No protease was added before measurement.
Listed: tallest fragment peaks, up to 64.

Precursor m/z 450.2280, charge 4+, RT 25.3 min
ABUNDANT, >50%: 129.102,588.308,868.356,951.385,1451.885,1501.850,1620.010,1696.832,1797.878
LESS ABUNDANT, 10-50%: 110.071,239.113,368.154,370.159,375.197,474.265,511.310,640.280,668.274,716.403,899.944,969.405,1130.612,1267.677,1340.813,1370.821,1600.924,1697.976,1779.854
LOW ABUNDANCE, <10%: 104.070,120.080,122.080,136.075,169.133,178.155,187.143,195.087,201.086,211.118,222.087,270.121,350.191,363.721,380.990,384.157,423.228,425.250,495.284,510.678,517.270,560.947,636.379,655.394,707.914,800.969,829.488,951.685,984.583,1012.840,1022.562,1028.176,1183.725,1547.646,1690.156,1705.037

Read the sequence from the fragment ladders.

With m/z 450.2280 and charge 4+, the precursor has a neutral mass of 1796.883 Da.

In the y series, reading runs from the C-terminus and begins at water plus a proton (19.018):
y(n) 375.197: +356.179 = a gap (residues unknown)
y(n) 474.265: +99.068 = V
y(n) 588.308: +114.043 = N
y(n) 716.403: +128.095 = K
y(n) 829.488: +113.085 = L/I
y(n) 1130.612: +301.124 = a gap that could be D + W
y(n) 1267.677: +137.065 = H
y(n) 1696.832: +429.155 = a gap (residues unknown)
MH+ exceeds the last y ion by 101.06, corresponding to T

Here is the b series, read from the N-terminus and starting from a proton (1.007):
b2 239.113: +238.106 = a gap that could be H + T
b3 368.154: +129.041 = E
b5 668.274: +300.120 = a gap that could be H + Y, or N + W
b7 868.356: +200.082 = a gap that could be A + E
b8 969.405: +101.049 = T

b 239.113 plus y 1696.832 differs from the neutral mass plus two protons by 137.05 = H
b 368.154 plus y 1267.677 differs from the neutral mass plus two protons by 163.07 = Y

These steps get as far as THEYH[gap 200.082]TLKNV[gap 356.179], leaving the gaps open. Each L may be isoleucine.

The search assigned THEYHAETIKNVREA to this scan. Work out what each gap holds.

- AE: calculated 200.080, observed 200.082
- REA: calculated 356.181, observed 356.179
Whole peptide: calculated 1796.881 Da, measured 1796.883.

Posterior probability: 0.99
Assignments: 588.308 [y5] | 1797.878 [p] | 1696.832 [y14] | 868.356 [b7] | 951.385 [b8-H2O] | 969.405 [b8] | 716.403 [y6] | 1130.612 [y10] | 474.265 [y4] | 668.274 [b5] | 640.280 [a5] | 239.113 [b2] | 110.071 [immonium H] | 375.197 [y3] | 368.154 [b3] | 370.159 [b6^2+] | 1267.677 [y11] | 423.228 [y11^3+] | 829.488 [y7] | 136.075 [immonium Y] | 211.118 [a2] | 350.191 [y6-NH3^2+] | 201.086 [y2-H2O]